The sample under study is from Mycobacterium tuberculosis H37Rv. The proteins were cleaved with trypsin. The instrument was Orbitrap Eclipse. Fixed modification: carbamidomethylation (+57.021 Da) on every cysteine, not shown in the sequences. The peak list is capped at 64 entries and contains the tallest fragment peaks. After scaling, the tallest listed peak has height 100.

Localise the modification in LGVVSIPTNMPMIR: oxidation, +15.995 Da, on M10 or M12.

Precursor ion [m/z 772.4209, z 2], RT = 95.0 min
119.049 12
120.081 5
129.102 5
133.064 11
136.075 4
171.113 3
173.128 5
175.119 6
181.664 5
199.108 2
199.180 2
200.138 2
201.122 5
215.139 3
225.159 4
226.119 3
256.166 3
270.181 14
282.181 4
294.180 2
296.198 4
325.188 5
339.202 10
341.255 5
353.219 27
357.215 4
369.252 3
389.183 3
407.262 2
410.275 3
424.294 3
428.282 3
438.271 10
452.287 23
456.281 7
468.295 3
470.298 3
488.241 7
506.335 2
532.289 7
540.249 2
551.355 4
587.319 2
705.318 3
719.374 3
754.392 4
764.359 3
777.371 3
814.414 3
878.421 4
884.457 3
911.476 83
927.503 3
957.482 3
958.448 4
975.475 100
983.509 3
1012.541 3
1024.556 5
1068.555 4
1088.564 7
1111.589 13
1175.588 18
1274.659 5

Agreement with y4+ at 532.289 and b10+ at 1012.541 is found for M12 but not for M10. Site assignment: M12 (LGVVSIPTNMPM(+15.99)IR).

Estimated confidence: 98%
Annotation: y8+ = 975.475, y8-CH4SO+ = 911.476, y10+ = 1175.588, b3+ = 270.181, y10-CH4SO+ = 1111.589, b5-H2O+ = 438.271, b5+ = 456.281, y8++ = 488.241, y4+ = 532.289, y9+ = 1088.564, y1+ = 175.119, y9-CH4SO+ = 1024.556, a4+ = 341.255, int SI-CO = 173.128, y11+ = 1274.659, int SI = 201.122, b6-H2O+ = 551.355, y7+ = 878.421, y8-NH3+ = 958.448, y6+ = 777.371, b2+ = 171.113, b10+ = 1012.541, b4+ = 369.252, int GVV = 256.166, y4-CH4SO+ = 468.295, int PT = 199.108